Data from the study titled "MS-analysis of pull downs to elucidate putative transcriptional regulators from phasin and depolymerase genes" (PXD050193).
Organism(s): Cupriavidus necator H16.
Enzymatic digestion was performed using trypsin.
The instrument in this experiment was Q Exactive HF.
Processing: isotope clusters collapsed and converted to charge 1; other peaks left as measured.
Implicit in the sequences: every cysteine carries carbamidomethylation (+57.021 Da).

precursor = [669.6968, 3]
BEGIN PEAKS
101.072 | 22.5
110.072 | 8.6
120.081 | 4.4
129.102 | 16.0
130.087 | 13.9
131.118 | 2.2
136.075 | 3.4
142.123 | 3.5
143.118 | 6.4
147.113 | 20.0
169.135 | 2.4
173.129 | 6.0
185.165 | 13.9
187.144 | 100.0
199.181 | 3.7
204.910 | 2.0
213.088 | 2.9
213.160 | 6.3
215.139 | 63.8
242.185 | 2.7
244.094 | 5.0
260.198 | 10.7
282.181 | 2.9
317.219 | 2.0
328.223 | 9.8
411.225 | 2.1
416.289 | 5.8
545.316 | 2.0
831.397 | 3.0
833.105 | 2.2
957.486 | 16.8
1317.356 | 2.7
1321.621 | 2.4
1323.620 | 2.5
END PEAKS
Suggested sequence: TLLVSLQGTHPDAEEGVIK (0.90)
Modifications: none
Molecular formula: C88H147N23O30
Error: +0.1 ppm
Intensity explained: 84%
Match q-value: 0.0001
Protein: Pyruvate carboxylase (pyc, Q0KC80)
Residues: 1042-1060
Species: Cupriavidus necator
Measured neutral mass: 2006.069 Da
Fragment assignments:
ion	m/z
a2	187.14
b2	215.14
imm Q	101.07
y1	147.11
y9	957.49
y1-H2O	129.10
y1-NH3	130.09
int. LV-CO	185.17
y2	260.20
b3	328.22
imm H	110.07
int. LV	213.16
y4	416.29
int. PD	213.09
y2-H2O	242.19